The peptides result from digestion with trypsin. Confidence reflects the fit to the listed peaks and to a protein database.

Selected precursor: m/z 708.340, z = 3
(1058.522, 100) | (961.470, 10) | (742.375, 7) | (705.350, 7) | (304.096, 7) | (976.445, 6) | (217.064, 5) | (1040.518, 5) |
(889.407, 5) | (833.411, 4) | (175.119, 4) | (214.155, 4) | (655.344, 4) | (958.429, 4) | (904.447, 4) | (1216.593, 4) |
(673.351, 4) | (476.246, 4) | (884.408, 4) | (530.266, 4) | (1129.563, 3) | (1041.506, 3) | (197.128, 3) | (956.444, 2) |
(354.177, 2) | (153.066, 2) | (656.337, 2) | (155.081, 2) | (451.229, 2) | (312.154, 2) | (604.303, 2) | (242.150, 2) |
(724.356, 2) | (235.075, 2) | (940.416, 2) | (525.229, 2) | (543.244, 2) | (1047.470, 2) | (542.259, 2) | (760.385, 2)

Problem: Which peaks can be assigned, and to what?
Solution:
int. PG	155.081
y1	175.119
a2	214.155
int. SM[+15.9949]-H2O	217.064
int. SM[+15.9949]	235.075
b2	242.150
b3-NH3	312.154
int. PGAQ	354.177
y4	476.246
b6-H2O	542.259
b6-NH3	543.244
y5	604.303
b7-H2O	655.344
b7	673.351
y6	705.350
b8-H2O	742.375
b8	760.385
y7	833.411
b9-H2O	889.407
y8	904.447
y9	961.470
b10-H2O	976.445
y10-H2O	1040.518
b11-H2O	1047.470
y10	1058.522
y11	1129.563
y12	1216.593

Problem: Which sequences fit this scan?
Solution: QISSSGLSM[+15.9949]SAPGAQTQSVDR, 0.99

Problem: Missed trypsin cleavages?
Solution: Zero missed sites.